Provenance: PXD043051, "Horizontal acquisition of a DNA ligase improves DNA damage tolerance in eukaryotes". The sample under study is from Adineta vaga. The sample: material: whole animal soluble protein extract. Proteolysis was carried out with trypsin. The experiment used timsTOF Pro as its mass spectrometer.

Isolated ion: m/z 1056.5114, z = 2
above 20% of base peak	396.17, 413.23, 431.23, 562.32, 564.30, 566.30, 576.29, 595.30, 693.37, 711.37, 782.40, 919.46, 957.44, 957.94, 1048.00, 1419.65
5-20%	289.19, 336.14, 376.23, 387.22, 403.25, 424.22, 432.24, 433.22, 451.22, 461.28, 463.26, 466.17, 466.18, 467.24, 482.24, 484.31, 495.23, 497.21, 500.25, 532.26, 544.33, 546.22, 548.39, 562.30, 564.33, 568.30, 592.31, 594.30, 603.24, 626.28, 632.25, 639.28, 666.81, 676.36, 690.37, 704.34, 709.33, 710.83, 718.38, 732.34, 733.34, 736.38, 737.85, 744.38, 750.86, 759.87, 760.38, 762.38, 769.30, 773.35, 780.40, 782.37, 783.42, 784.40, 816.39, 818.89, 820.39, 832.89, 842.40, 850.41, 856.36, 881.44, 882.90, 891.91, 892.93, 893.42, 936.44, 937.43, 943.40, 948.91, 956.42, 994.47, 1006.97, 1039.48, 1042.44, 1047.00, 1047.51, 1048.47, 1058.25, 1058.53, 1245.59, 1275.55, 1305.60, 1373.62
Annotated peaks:
564.30,y5
711.37,y6
782.40,y7
919.46,y8
1245.59,y10
666.81,y11++
1419.65,y12
759.87,y13++
891.91,y15++
957.44,y16++
1006.97,y17++
431.23,b4
594.30,b5
693.37,b6
780.40,b7
750.86,y13-H2O++
832.89,y14-NH3++
882.90,y15-H2O++
413.23,b4-H2O
576.29,b5-H2O
762.38,b7-H2O
566.30,a5
1047.51,prec-H2O++
1048.00,prec-NH3++
451.22,internal TYVS
495.23,internal VMTY
760.38,y13++ M+1
957.94,y16++ M+1
Best hit: VVMTYVSSYYHAFSTTQK
Certainty: 99%
Monoisotopic mass: 2111.0034 Da; Mass error: +2.3 ppm; Observed mass: 2111.008 Da; Residues the ladder does not order: S14-K18